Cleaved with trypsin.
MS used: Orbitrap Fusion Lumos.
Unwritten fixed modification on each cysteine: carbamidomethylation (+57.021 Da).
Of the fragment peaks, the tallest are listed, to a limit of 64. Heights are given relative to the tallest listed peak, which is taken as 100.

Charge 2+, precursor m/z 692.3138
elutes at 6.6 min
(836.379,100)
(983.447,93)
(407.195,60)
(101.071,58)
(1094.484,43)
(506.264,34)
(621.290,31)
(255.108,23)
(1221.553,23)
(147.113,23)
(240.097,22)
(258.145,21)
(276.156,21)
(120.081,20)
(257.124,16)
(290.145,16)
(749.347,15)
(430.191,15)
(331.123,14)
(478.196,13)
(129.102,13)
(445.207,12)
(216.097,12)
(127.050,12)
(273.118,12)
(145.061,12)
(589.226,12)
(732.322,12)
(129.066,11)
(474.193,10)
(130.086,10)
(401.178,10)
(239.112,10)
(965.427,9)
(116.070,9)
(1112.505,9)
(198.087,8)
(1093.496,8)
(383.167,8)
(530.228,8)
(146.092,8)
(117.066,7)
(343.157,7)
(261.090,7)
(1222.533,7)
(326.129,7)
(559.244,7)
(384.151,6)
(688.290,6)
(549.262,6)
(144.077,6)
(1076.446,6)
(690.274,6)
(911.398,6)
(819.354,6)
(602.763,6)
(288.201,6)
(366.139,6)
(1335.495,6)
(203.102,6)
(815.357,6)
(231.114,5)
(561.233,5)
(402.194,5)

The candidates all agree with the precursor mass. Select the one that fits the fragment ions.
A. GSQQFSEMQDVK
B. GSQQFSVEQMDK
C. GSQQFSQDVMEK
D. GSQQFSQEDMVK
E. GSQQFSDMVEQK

Pick C, GSQQFSQDVMEK. Looking at matched b and y ions, we get 7 for A, 7 for B, 11 for C, 8 for D and 7 for E.

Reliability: confident
Assignments: y7 836.379, y8 983.447, y3 407.195, Q immonium 101.071, y9-NH3 1094.484, y4 506.264, y5 621.290, b3-H2O 255.108, y10-H2O 1221.553, y1 147.113, y2-H2O 258.145, y2 276.156, F immonium 120.081, int QQ 257.124, y6 749.347, int SQDV 430.191, int SQD 331.123, int FSQD 478.196, y1-H2O 129.102, int SQ 216.097, b2-H2O 127.050, b3 273.118, b2 145.061, y6-NH3 732.322, y1-NH3 130.086, b4 401.178, int SQ-H2O 198.087, y9-H2O 1093.496, b4-H2O 383.167, a2 117.066, int ME 261.090, y10-NH3 1222.533, b4-NH3 384.151, y7-NH3 819.354, int VM 231.114